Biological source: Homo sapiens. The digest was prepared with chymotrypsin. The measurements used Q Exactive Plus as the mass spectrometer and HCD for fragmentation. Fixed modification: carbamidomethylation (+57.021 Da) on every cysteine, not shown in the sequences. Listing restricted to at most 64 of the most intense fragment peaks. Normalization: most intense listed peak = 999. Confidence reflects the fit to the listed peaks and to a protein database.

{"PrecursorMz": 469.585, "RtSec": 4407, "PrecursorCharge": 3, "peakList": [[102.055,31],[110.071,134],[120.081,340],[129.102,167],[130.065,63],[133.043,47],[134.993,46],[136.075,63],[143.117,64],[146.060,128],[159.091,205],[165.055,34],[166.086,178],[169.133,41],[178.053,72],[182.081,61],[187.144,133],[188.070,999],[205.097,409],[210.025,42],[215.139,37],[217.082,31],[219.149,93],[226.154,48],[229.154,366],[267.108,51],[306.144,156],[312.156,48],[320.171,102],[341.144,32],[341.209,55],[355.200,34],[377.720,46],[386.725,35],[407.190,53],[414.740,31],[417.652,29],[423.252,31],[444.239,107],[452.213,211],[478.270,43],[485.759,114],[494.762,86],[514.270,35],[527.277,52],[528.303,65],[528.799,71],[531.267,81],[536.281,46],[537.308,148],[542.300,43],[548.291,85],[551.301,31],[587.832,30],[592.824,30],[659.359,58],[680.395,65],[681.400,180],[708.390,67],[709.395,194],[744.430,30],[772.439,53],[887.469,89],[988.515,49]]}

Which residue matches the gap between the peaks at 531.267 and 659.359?
The gap is 128.092, which matches lysine (K), residue mass 128.095.

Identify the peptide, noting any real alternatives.
RYPNKLDTITW - 99%

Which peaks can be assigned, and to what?
y1 = 205.10, y2 = 306.14, b2 = 320.17, b4 = 531.27, b5 = 659.36, b6 = 772.44, b6(2+) = 386.73, b7 = 887.47, b7(2+) = 444.24, b8 = 988.52, b8(2+) = 494.76, b9(2+) = 551.30, b6-H2O(2+) = 377.72, b8-H2O(2+) = 485.76, b9-H2O(2+) = 542.30, b10-H2O(2+) = 592.82, imm. Y = 136.08, imm. W = 159.09

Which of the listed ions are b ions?
b2, b4, b5, b6, b7, b8 and b9.

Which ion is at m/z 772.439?
Identity of m/z 772.439: b6 - the first 6 residues (RYPNKL), charge 1+.

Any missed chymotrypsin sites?
1 in total, after L6.

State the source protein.
Lysophosphatidylcholine acyltransferase 1 (LPCAT1, Q8NF37), residues 237 to 247.